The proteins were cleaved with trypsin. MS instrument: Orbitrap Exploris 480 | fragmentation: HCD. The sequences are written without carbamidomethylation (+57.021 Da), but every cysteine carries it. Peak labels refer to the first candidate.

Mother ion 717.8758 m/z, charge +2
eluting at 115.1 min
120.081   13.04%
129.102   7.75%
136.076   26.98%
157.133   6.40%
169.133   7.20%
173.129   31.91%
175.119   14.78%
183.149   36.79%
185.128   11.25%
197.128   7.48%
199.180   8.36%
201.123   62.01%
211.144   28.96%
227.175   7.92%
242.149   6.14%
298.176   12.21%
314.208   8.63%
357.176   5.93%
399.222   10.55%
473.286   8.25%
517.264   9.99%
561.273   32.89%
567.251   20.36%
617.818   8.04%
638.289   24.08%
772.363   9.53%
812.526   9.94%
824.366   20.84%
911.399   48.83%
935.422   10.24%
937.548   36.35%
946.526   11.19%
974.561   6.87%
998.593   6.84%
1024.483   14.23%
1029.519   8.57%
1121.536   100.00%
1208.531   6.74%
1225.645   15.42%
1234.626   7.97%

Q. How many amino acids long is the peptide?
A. Number of residues: 13.

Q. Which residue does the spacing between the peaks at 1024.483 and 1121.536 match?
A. The two peaks differ by 97.053; this matches proline (P), residue mass 97.053.

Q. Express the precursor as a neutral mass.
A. 1433.737 Da, which is the difference m/z − 1.00728 multiplied by 2.

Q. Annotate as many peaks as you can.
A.
136.076,Y immonium
173.129,a2
175.119,y1
183.149,internal LP-CO
199.180,internal LL-CO
201.123,b2
211.144,internal LP
227.175,internal LL
298.176,internal PLS
314.208,b3
561.273,y10^2
567.251,y5
617.818,y11^2
638.289,y6
824.366,y7
911.399,y8
1024.483,y9
1121.536,y10
1234.626,y11

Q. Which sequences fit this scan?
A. SLLPLSWAGGYDR
Confidence: confident, 99%

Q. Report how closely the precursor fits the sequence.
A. Calc. m/z 717.8724, error +4.7 ppm.

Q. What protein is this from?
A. Regulator of flagellar and motility genes, also regulates rem (visR, Q1MLG2, Rhizobium johnstonii), residues 94 to 106; it is shared, with other genes numbering 13.